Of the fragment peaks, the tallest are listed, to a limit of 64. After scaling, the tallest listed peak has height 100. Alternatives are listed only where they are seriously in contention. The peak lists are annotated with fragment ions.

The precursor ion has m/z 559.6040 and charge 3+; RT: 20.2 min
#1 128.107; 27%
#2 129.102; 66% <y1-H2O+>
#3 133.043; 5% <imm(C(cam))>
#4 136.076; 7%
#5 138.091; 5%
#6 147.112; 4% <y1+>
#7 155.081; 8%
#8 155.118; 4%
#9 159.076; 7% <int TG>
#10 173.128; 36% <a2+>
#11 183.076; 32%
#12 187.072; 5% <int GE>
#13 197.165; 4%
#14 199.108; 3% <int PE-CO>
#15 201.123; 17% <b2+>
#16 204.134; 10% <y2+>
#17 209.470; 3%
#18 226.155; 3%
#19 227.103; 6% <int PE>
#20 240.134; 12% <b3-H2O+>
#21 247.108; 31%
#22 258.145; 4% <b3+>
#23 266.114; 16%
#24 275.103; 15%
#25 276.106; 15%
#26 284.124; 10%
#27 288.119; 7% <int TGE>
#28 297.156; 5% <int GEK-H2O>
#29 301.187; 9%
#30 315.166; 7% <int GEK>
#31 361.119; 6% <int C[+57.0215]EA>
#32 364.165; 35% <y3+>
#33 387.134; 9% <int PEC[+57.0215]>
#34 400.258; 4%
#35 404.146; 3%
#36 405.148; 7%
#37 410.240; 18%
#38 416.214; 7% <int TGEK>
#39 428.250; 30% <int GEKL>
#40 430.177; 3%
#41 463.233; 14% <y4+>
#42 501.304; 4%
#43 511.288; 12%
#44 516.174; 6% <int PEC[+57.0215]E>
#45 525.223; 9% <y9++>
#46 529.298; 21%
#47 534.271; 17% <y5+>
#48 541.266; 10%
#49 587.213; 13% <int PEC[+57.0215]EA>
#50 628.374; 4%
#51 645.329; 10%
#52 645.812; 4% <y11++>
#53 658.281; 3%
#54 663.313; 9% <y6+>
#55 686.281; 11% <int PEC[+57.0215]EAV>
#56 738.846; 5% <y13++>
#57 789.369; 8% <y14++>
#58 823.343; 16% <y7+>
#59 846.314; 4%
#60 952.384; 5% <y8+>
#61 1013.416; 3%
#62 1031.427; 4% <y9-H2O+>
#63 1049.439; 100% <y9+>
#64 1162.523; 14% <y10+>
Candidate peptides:
#1 VTGEKLPEC[+57.0215]EAVC[+57.0215]GK | near certain, 99%
Modified residues: carbamidomethylation on C9 and carbamidomethylation on C13; Error: -0.5 ppm; Explained intensity: 64%; Observed mass: 1675.790 Da

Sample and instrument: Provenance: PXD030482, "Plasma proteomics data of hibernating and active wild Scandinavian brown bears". The sample derives from Ursus arctos arctos. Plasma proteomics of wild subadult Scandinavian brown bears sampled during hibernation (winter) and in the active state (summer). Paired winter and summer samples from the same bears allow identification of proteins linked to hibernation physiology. Experimental condition: material: blood plasma (EDTA); extract: 50K MWCO filter permeate. Cleavage enzyme: trypsin. Mass spectrometer Q Exactive HF, fragmentation HCD.